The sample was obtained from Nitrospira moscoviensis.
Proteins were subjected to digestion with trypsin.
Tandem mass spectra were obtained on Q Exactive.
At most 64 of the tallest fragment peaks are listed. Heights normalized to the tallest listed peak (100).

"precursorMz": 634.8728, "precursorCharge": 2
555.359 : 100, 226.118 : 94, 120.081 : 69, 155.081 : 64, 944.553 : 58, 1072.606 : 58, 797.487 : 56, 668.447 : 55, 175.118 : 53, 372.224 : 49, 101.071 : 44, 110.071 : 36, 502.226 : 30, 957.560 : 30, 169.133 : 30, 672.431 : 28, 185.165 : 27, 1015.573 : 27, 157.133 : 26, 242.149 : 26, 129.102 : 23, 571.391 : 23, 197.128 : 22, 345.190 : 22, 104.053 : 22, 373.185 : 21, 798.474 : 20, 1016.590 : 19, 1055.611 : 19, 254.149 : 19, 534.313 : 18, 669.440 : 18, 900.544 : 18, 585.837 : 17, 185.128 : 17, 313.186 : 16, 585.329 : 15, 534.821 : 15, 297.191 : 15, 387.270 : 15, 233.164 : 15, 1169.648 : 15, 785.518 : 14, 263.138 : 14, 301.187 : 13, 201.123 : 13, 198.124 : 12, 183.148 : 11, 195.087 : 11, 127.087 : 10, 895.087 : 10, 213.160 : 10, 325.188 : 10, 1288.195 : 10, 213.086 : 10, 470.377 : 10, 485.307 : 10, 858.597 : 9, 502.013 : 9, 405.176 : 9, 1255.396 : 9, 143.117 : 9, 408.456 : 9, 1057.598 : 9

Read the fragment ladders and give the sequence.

Precursor m/z 634.8728 at 2+ works out to 1267.731 Da neutral mass.

The y series is read from the C-terminus and starts from water plus a proton (19.018):
y1 175.118: +156.100 = R
y 555.359: +380.241 = a stretch that the mass alone does not identify
y 668.447: +113.088 = L/I
y 797.487: +129.040 = E
y 944.553: +147.066 = F
y 1015.573: +71.020 = A
y 1072.606: +57.033 = G
y 1169.648: +97.042 = P
Spacing between the final y ion and MH+: 99.09 = V

b ladder from the N-terminus, baseline proton = 1.007:
b2 197.128: +196.121 = perhaps P + V (order unknown)
b3 254.149: +57.021 = G
b4 325.188: +71.039 = A

So far the sequence reads VPGAFEL<gap 380.241>R, with masses in place of the unread parts. L is written for L/I.

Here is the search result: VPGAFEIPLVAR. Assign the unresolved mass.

PLVA accounts for the 380.241 gap (calc. 380.242).
Its calculated mass is 1267.729 Da, and the precursor gives 1267.731.

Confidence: fairly confident
Peak annotations: y1 +R 175.118, y5 555.359, y6 +I 668.447, y7 +E 797.487, y8 +F 944.553, y9 +A 1015.573, y10 +G 1072.606, y11 +P 1169.648, y11++ 585.329, b2 +VP 197.128, b3 +G 254.149, b4 +A 325.188, a2 169.133, a4 297.191, int. PGA 226.118, int. PGAF 373.185, int. GAFE 405.176, int. PGAFE 502.226, Imm-F 120.081
Likely co-fragmented peptide: LAQGDLTALLVR/2 at m/z 635.38, with b2 185.128, b3 313.186, y3 387.270, y5 571.391, y7 785.518, y8 900.544